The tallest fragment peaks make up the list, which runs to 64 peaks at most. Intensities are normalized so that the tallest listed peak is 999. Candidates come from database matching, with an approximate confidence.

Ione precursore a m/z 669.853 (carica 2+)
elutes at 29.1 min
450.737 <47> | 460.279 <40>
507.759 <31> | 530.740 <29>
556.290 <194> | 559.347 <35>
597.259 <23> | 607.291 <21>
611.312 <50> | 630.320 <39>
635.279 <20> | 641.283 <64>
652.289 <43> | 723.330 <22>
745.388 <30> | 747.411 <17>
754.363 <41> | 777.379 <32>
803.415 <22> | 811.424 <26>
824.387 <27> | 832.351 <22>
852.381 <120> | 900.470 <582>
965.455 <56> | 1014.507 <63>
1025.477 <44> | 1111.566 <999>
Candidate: VQPNPDEVAEIK (99%)
Theoretical neutral mass: 1337.6827 Da | Cleavages seen: 6 of 11 | Observed mass: 1337.691 Da | Order not fixed by the main ion series: V1-Q2, D6-E7, A9-K12
Assignments: 460.28: y4, 559.35: y5, 803.42: y7, 900.47: y8, 450.74: y8(2+), 1014.51: y9, 507.76: y9(2+), 1111.57: y10, 556.29: y10(2+), 611.31: y11-H2O(2+), 641.28: internal PDEVAE

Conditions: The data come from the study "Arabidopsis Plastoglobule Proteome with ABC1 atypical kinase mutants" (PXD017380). The material is from Arabidopsis thaliana. The sample: strain: Col-0; time: 2.5 weeks growth; medium: soil, 16 hour photoperiod. The proteins underwent trypsin digestion. The spectra were recorded on Q Exactive.